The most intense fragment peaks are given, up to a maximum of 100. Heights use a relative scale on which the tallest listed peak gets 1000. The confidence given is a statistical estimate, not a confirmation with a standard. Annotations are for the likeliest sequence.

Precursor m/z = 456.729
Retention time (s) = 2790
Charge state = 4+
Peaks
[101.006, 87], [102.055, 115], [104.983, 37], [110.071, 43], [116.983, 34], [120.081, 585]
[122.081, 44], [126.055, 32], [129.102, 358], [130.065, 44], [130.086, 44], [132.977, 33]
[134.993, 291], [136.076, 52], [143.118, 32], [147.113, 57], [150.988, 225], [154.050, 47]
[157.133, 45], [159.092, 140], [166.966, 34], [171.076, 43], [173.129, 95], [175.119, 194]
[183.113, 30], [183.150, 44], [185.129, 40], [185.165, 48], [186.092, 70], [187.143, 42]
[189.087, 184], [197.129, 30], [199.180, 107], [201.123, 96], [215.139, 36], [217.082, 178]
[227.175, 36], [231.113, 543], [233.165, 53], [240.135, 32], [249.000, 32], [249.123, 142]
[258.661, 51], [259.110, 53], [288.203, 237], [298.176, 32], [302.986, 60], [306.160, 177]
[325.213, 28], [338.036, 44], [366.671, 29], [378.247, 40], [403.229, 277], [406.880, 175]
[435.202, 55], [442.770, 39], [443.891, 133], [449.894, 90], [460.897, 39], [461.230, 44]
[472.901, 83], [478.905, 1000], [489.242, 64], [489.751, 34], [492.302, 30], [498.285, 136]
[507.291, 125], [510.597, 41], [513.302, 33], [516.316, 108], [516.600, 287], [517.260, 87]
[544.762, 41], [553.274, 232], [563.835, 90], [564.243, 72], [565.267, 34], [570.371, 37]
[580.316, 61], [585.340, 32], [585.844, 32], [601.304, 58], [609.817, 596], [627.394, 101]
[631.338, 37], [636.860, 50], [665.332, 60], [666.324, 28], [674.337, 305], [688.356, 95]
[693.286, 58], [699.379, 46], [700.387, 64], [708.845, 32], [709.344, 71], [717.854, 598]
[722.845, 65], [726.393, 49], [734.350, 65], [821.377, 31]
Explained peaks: 175.12 = y1 +R, 306.16 = y2 +M, 435.20 = y3 +E, 564.24 = y4 +E, 693.29 = y5 +E, 821.38 = y6 +K, 489.24 = y7^2 +R, 553.27 = y8^2 +Q, 609.82 = y9^2 +L, 406.88 = y9^3, 674.34 = y10^2 +E, 449.89 = y10^3, 717.85 = y11^2 +S, 478.91 = y11^3, 516.60 = y12^3 +L, 544.76 = y8-NH3^2, 601.30 = y9-NH3^2, 665.33 = y10-H2O^2, 708.85 = y11-H2O^2, 709.34 = y11-NH3^2, 259.11 = b2-H2O, 102.06 = a1, 249.12 = a2, 173.13 = internal-LS-CO, 183.11 = internal-LS-H2O, 189.09 = internal-SE-CO, 201.12 = internal-LS, 217.08 = internal-SE, 120.08 = immonium F
Putative peptide: EFLSELQRKEEEMR
Match probability: 0.99
Chemical formula: C77H126N22O27S
Calculated mass: 1822.8883 Da
Share of listed intensity explained: 51%
From protein: Septin-8 (SEPTIN8, Q92599)
Residues: 332-345
Species: Homo sapiens
Residues whose order the peaks leave open: E1-F2

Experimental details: Material from Homo sapiens was analysed. Conditions of this sample: run type: fraction series; material: ureter tissue; clinical group: healthy; extract: whole tissue protein extract, OFFGel isoelectric focusing prefractionation, tryptic digest; method: Q Exactive, 120 min reversed-phase gradient, DDA; fraction: OFFGel fraction 6. The digestion used trypsin. How were the ions fragmented? By HCD.